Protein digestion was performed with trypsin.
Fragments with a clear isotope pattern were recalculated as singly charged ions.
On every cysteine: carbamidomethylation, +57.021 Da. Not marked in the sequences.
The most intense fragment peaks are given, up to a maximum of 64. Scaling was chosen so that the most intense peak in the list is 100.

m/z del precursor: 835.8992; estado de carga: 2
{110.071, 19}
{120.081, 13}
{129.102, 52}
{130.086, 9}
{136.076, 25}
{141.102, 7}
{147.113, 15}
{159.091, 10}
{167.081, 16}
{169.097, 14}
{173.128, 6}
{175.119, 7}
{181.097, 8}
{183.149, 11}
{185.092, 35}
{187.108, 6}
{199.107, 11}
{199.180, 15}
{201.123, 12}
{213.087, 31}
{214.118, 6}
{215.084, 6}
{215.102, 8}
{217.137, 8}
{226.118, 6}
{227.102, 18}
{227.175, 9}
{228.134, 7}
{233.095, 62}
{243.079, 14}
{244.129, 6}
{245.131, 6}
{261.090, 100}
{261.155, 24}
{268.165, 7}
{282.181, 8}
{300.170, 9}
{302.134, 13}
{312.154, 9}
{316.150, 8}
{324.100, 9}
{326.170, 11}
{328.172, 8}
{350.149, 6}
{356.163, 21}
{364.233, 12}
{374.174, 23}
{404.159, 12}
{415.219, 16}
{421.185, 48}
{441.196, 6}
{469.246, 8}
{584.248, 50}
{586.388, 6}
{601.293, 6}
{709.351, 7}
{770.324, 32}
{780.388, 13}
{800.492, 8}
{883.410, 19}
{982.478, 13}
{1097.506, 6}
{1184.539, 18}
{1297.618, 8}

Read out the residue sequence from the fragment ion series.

The precursor is at m/z 835.8992, its charge is 2+, and its neutral mass is 1669.784 Da.

Take water plus a proton (19.018) as the start and read the y series from the C-terminus:
y1 147.113: +128.095 = K
y2 261.155: +114.042 = N
y3 421.185: +160.030 = C(+57.02)
y4 584.248: +163.063 = Y
y5 770.324: +186.076 = W
y6 883.410: +113.086 = L/I
y7 982.478: +99.068 = V
y8 1097.506: +115.028 = D
y9 1184.539: +87.033 = S
y10 1297.618: +113.079 = L/I
Last y ion to whole peptide (MH+): 373.17 = residues left unassigned

In the b series, reading runs from the N-terminus and begins at a proton (1.007):
b2 261.090: +260.083 = maybe E + M; order not shown
b3 374.174: +113.084 = L/I

These steps get as far as [gap 260.083]LLSDVLWYCNK, leaving the gaps open. L stands for leucine or isoleucine, which have the same mass.

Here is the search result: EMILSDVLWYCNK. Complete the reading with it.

260.083 Da is EM, whose residues add up to 260.083.
Total: 1669.784 Da calculated, 1669.784 Da from the precursor.

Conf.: 0.99
Peak labels: 129.102 [y1-H2O] | 130.086 [y1-NH3] | 136.076 [imm(Y)] | 147.113 [y1] | 159.091 [imm(W)] | 173.128 [int LS-CO] | 187.108 [int DV-CO] | 199.180 [int IL-CO] | 201.123 [int LS] | 215.102 [int DV] | 217.137 [int MI-CO] | 227.175 [int IL] | 233.095 [a2] | 243.079 [b2-H2O] | 244.129 [y2-NH3] | 245.131 [int MI] | 261.090 [b2] | 261.155 [y2] | 300.170 [int LW] | 302.134 [int SDV] | 316.150 [int LSD] | 324.100 [int YC] | 350.149 [int WY] | 356.163 [b3-H2O] | 374.174 [b3] | 404.159 [y3-NH3] | 415.219 [int LSDV] | 421.185 [y3] | 469.246 [b4-H2O] | 584.248 [y4] | 770.324 [y5] | 883.410 [y6] | 982.478 [y7] | 1097.506 [y8] | 1184.539 [y9] | 1297.618 [y10]